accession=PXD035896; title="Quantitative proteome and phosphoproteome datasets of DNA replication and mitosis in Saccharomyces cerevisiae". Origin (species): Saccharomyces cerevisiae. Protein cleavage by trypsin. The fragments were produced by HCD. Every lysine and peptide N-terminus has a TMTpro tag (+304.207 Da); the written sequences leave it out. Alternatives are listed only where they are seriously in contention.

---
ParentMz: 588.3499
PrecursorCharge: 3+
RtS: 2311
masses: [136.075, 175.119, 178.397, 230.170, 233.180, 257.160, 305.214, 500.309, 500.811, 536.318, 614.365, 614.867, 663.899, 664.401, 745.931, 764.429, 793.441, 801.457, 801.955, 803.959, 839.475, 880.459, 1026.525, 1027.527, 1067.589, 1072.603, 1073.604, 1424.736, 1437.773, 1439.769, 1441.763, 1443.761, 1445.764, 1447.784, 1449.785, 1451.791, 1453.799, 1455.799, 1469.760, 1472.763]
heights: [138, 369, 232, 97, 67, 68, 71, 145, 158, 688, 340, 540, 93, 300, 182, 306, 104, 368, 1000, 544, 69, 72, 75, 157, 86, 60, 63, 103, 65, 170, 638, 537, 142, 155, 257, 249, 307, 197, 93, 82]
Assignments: 175.119 (y1 +R), 536.318 (y4 +VYV), 764.429 (y6 +LD), 1026.525 (y8 +FD), 500.309 (b3(2+) +KFD), 614.365 (b5(2+) +LD), 663.899 (b6(2+) +V), 257.160 (y2-NH3), 136.075 (immonium Y), 305.214 (whole tag), 500.811 (b3(2+) 13C)
Peptide call: KFDLDVYVR
Match probability: 99%
Mods: only the fixed ones
Precursor error: +0.2 ppm
Matched intensity: 26%
Cleavages seen: 5 of 8
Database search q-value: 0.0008
From protein: COMPASS component SHG1 (SHG1, P38337)
Organism: Saccharomyces cerevisiae